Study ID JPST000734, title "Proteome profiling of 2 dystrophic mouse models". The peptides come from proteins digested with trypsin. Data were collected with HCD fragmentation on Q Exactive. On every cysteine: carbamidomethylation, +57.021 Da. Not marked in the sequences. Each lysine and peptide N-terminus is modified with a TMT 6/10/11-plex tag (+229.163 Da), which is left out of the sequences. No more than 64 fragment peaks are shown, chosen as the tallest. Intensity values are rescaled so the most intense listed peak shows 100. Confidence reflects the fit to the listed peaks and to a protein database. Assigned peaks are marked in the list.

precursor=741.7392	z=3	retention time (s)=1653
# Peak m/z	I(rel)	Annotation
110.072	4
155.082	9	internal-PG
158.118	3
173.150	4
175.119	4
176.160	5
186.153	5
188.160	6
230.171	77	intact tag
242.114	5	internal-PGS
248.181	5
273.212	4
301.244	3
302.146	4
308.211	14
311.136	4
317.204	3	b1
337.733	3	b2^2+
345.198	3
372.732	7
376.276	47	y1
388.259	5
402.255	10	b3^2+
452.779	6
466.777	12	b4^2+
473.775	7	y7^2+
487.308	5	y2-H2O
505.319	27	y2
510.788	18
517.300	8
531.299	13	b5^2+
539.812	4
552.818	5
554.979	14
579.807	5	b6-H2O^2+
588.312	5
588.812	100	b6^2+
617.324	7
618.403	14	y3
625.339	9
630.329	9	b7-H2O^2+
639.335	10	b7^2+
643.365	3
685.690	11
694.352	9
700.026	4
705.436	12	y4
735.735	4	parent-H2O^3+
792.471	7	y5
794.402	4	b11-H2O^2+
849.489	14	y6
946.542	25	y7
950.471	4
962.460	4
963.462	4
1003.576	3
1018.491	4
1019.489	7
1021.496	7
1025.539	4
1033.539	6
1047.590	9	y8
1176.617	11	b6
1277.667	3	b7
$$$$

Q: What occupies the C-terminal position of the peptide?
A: K, lysine.

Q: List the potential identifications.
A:
1. SKEEEDTPGSSLEK - 99%